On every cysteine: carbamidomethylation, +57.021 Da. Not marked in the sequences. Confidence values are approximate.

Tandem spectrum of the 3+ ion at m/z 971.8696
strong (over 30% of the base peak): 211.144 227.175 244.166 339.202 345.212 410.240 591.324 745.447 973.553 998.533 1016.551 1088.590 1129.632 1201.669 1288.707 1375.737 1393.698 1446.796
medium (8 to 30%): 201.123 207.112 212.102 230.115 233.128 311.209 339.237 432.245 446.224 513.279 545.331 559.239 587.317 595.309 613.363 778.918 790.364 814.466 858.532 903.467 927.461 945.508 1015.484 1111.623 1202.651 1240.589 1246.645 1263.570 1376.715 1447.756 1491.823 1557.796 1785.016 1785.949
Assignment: ILLSQTTGMAIPLQASSLDDISLLSTPK
Assignment confidence: 99%
Other candidates: none in contention
Modified residues: none | Elemental formula: C128H221N31O43S | Mass error: +3.1 ppm | Matched intensity: 66% | Bonds covered: 16 of 27 | Source protein: Nucleoprotein TPR (Tpr, F6ZDS4) | Protein positions: 690-717 | Residues the ladder does not order: L3-G8, P12-A15, S22-L23, P27-K28
Fragment matches: internal LS (201.12); internal IP (211.14); internal QT-H2O (212.10); b2 (227.18); internal QT (230.12); y2 (244.17); internal PLQ (339.20); y3 (345.21); internal PLQA (410.24); y4 (432.25); y5 (545.33); y7 (745.45); y15-H2O^2 (778.92); b8 (814.47); y8 (858.53); b9 (945.51); y9 (973.55); b10-H2O (998.53); b10 (1016.55); y10 (1088.59); b11-H2O (1111.62); b11 (1129.63); y11 (1201.67); y12 (1288.71); y13 (1375.74); y15-NH3 (1557.80)

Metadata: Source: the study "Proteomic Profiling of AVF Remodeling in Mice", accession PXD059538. The sample is from Mus musculus. Recorded for this sample: material: inferior vena cava tissue; time: postoperative day 7. The protease used was trypsin. MS instrument: Q Exactive HF.